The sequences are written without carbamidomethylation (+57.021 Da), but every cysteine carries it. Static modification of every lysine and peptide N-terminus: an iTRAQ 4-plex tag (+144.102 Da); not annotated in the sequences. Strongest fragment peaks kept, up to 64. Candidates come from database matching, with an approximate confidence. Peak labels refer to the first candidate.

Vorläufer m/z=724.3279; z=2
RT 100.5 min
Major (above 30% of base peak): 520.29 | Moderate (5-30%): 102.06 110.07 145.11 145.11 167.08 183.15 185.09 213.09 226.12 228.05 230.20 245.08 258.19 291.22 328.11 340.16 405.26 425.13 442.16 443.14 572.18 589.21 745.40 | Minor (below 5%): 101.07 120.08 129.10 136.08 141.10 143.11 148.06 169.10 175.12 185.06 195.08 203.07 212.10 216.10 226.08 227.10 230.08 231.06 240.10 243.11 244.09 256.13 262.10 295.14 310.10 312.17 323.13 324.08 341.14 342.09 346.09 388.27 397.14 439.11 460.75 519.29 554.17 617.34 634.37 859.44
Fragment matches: 148.06 = y1 | 262.10 = y2 | 589.21 = y5 | 258.19 = b1 | 405.26 = b2 | 520.29 = b3 | 617.34 = b4 | 745.40 = b5 | 859.44 = b6 | 244.09 = y2-18 | 245.08 = y2-17 | 572.18 = y5-17 | 230.20 = a1 | 328.11 = internal PDD | 340.16 = internal PQN | 341.14 = internal DPQ | 442.16 = internal NPDD | 101.07 = Imm-Q | 102.06 = Imm-E | 120.08 = Imm-F | 145.11 = whole tag
Shortlist:
1. IFDPQNPDDNE [secure]
Molecular formula: C59[13C]3H90N15[15N]O24; Intensity explained: 57%; Cleavages seen: 8 of 10; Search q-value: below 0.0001; From protein: Crk-like protein (Crkl, P47941); Position in protein: 293-303; Taxon: Mus musculus; Order not shown by the fragments: P7-D9

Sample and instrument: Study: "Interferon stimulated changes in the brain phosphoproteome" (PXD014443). Source species: Mus musculus. Sample conditions: material: primary astrocytes; extract: singly phosphorylated peptides; fraction: 2. Protease: trypsin. Note that the instrument was Q Exactive.